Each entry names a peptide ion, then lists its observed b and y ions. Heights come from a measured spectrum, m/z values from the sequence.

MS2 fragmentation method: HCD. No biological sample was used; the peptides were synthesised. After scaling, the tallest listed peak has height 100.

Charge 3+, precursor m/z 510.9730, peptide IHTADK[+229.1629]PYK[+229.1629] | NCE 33
251.150 37 b2
352.198 5 b3
376.276 10 y1
448.264 7 b6++
497.328 26 y4++
538.262 2 b5
554.842 8 y5++
590.361 23 y6++
636.392 15 y3
640.884 100 y7++

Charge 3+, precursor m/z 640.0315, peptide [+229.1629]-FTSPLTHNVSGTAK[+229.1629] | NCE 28
376.276 16 y1
447.313 15 y2
507.285 33 b7++
521.796 13 y8++
548.361 7 y3
564.306 67 b8++
565.318 49 b3
572.320 4 y9++
605.382 35 y4
613.840 55 b9++
657.356 22 b10++
677.388 7 y11++
692.414 100 y5
775.455 16 b5
791.482 33 y6
876.503 27 b6
905.525 29 y7

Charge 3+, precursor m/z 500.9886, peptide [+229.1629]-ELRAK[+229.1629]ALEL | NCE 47
132.102 32 y1
261.145 7 y2
314.703 21 b3++
350.221 4 b4++
359.213 100 b1
472.297 52 b2
515.335 32 y7++
528.850 18 b5++
564.369 2 b6++
571.877 14 y8++
628.398 5 b3
699.435 40 b4
802.524 4 y5

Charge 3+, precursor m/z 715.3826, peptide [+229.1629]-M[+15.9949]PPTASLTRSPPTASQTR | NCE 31
175.119 12 y1
377.206 35 b1
429.227 10 y8++
600.834 10 b9++
644.350 12 b10++
657.860 2 y12++
672.359 2 b4
701.376 12 y13++
736.894 4 y14++
743.396 4 b5
760.395 6 y7
791.927 6 b13++
827.445 6 b14++
830.428 6 b6
835.945 10 y16++
857.448 31 y8
870.961 4 b15++
884.471 100 y17++
934.991 6 b16++
943.512 2 b7
944.480 21 y9
985.514 6 b17++

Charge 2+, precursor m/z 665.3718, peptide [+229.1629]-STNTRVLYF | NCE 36
166.086 25 y1
317.202 15 b1
329.150 38 y2
395.224 100 b5++
418.250 15 b2
444.759 30 b6++
501.301 56 b7++
532.293 57 b3
582.832 87 b8++
633.341 33 b4
697.403 11 y5
789.442 7 b5
798.451 16 y6
912.494 20 y7
1001.594 13 b7
1013.541 41 y8

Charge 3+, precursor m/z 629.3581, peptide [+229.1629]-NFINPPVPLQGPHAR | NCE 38
175.119 3 y1
246.156 2 y2
344.213 12 b1
389.720 2 y7++
438.246 11 y8++
480.268 5 y4
491.282 47 b2
537.289 16 y5
584.833 10 y11++
604.366 32 b3
665.348 15 y6
718.409 100 b4
778.432 8 y7
815.461 5 b5
875.485 78 y8
974.553 6 y9
1011.582 3 b7
1071.606 12 y10
1168.659 3 y11

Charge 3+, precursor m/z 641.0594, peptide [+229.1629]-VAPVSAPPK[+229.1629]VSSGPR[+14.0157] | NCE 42
172.108 11 y3++
189.135 16 y1
286.187 4 y2
329.239 100 b1
343.209 6 y3
400.276 87 b2
430.241 3 y4
487.303 1 y7++
497.328 6 b3
517.273 7 y5
535.830 9 y8++
584.356 39 y9++
596.397 13 b4
616.341 5 y6
619.875 4 y10++
653.418 4 b9++
663.391 5 y11++
683.429 19 b5
712.925 2 y12++
746.469 1 b11++
754.466 11 b6
761.451 6 y13++
796.970 3 y14++
1070.652 7 y8
1167.705 12 y9
1238.742 2 y10
1325.774 4 y11
1592.932 1 y14

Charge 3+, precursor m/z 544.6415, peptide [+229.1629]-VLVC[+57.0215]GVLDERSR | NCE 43
175.119 32 y1
209.630 14 y3++
262.151 21 y2
274.151 49 y4++
329.239 71 b1
331.664 2 y5++
418.252 4 y3
437.741 2 y7++
442.323 100 b2
466.251 2 y8++
541.391 45 b3
546.267 4 y9++
547.295 10 y4
595.801 3 y10++
652.343 5 y11++
662.322 3 y5
701.422 17 b4
729.403 2 b11++
758.443 23 b5
775.406 6 y6
857.512 5 b6
931.496 2 y8
1085.623 2 b8